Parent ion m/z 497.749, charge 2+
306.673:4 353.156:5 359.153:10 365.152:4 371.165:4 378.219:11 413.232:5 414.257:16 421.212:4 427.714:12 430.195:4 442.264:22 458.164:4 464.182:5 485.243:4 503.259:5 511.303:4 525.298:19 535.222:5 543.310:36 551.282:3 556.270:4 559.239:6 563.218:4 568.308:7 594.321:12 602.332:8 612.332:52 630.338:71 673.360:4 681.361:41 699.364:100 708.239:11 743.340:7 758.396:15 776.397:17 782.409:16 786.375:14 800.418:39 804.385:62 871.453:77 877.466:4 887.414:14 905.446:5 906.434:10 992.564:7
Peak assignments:
| m/z | ion |
|---|---|
| 365.15 | y(3) +C[Propionamide]TA |
| 442.26 | b(4) |
| 543.31 | b(5) +T |
| 630.34 | b(6) +S |
| 804.39 | b(7) +C[Propionamide] |
| 905.45 | b(8) +T |
| 535.22 | y(5)-H2O |
| 525.30 | b(5)-H2O |
| 612.33 | b(6)-H2O |
| 306.67 | b(6)-H2O 2+ |
| 786.38 | b(7)-H2O |
| 887.41 | b(8)-H2O |
| 776.40 | a(7) |
| 464.18 | int TSC[Propionamide]T |
Best match: KIAETSC[Propionamide]TA (prob. 65%) / KLAETSC[Propionamide]TA (prob. 20%)
I/L variants: identical fragment masses.
Neutral mass: 993.483 Da

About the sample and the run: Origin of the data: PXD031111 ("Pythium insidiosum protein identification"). The sample analysed here came from Pythium sp. PV So7. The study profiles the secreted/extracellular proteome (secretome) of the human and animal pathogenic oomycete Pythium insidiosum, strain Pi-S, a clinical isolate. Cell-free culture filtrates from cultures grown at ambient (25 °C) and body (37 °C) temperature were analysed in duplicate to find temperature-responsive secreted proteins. Conditions of this sample: strain: Pi-S; material: cell-free culture filtrate; medium: Sabouraud dextrose broth; time: 7 days; treatment: 37 °C (body temperature). The proteins had been digested by trypsin. Mass spectrometer: Bruker Daltonics micrOTOF series.